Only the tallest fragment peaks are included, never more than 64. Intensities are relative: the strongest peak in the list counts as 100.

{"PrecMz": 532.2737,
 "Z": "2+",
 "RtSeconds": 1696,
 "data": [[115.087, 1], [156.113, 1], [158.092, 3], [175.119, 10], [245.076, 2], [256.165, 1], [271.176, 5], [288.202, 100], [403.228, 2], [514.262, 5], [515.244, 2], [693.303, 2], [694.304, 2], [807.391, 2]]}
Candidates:
* TLFSPDDLR [90%]
PTMs: none | Chemical formula: C47H74N12O16 | Calculated mass: 1062.5346 Da | Mass error: -1.6 ppm | Matched intensity: 87% | Bond coverage: 3 of 8 | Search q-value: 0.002 | Source protein: NACHT, LRR and PYD domains-containing protein 1 (NLRP1, Q9C000) | Protein's organism: Homo sapiens | Neutral mass: 1062.533 Da | Order not shown by the fragments: T1-D6
Peak identities:
* 175.12 = y1
* 288.20 = y2
* 403.23 = y3
* 158.09 = y1-NH3
* 271.18 = y2-NH3

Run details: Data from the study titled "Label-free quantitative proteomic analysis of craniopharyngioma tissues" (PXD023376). The analysed material came from Homo sapiens. Protease: trypsin. Instrument and fragmentation method: Q Exactive Plus, HCD.